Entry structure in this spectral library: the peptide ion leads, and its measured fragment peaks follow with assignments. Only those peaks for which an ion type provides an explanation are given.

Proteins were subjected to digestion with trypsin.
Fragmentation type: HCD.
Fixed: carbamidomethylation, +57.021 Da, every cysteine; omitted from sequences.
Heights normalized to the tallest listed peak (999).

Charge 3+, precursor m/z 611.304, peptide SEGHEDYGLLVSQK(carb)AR
136.076 987 imm. Y
158.092 192 y(1)-17
175.119 999 y(1)
199.071 125 b(2)-18
246.156 184 y(2)
417.259 124 y(3)
545.314 235 y(4)
589.345 374 y(10)^2+
615.319 148 y(5)-17
632.348 694 y(5)
655.231 146 b(6)
713.400 138 y(6)-18
714.393 138 y(6)-17
731.420 284 y(6)
875.321 298 b(8)
988.408 293 b(9)
Match confidence: good, 90%